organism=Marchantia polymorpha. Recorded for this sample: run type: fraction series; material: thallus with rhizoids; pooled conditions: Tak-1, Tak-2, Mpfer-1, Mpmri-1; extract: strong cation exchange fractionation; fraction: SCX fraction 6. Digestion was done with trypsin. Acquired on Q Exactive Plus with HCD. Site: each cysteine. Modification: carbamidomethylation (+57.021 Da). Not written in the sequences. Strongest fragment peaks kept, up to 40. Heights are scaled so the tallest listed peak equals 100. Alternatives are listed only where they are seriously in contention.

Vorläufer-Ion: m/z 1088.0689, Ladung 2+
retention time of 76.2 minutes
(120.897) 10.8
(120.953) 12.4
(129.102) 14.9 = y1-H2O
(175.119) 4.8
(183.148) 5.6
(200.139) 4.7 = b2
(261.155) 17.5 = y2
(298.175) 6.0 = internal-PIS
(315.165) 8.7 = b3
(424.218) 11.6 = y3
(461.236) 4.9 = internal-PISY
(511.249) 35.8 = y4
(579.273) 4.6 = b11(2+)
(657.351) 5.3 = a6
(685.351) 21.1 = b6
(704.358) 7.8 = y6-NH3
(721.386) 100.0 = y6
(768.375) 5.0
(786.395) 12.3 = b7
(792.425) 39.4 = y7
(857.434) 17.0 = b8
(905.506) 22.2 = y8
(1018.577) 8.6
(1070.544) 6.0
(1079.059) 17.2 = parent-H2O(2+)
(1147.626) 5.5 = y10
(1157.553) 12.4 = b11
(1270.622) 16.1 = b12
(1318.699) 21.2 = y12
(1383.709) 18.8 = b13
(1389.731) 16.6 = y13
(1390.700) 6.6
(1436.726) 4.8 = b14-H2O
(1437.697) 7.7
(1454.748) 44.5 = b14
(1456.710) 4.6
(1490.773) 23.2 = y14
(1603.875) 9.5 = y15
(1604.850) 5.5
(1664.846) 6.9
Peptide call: KADEQLTAGNEILAPISYNK
Conf.: 0.99
Alternative assignments: none found
Modified residues: none
Precursor error: +0.6 ppm
Protein match: Ribosomal protein L13a (AXG93_1193s1060, A0A176WL93)
Protein positions: 159-178
Protein's organism: Marchantia polymorpha
Precursor neutral mass: 2174.123 Da
Order taken from the database: K1-A2, E4-Q5, G9-N10, P15-I16, N19-K20